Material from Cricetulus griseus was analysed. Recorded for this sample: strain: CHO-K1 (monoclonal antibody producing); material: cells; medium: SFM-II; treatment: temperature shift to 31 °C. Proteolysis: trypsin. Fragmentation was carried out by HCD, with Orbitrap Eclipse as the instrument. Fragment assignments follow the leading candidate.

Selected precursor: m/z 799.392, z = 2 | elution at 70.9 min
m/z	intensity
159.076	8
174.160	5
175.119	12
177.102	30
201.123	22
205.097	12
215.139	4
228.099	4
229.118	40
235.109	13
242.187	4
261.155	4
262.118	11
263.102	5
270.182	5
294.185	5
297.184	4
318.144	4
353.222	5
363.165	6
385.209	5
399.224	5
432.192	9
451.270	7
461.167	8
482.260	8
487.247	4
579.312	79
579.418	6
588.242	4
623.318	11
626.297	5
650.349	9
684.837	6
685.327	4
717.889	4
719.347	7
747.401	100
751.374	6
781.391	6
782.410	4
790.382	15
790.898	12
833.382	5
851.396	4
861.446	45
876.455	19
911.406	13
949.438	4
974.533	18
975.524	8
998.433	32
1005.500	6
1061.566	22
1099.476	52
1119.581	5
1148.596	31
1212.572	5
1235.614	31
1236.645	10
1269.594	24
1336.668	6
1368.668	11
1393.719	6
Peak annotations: 294.185 -> y2 +FK, 482.260 -> y4 +ST, 579.312 -> y5 +P, 650.349 -> y6 +A, 747.401 -> y7 +P, 861.446 -> y8 +N, 974.533 -> y9 +L, 1061.566 -> y10 +S, 1148.596 -> y11 +S, 1235.614 -> y12 +S, 1336.668 -> y13 +T, 1393.719 -> y14 +G, 205.097 -> b2 +GF, 262.118 -> b3 +G, 363.165 -> b4 +T, 851.396 -> b9, 432.192 -> b5-H2O, 719.347 -> b8-H2O, 833.382 -> b9-H2O, 177.102 -> a2, 790.382 -> prec-H2O²⁺, 159.076 -> int. GT, 201.123 -> int. SL
Proposed sequence: GFGTSSSLNPAPSTFK - 99%
Elemental formula: C71H108N18O24; Monoisotopic mass: 1596.7784 Da; Share of listed intensity explained: 55%; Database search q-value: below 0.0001; Residues whose order the peaks leave open: G1-F2, S13-T14, F15-K16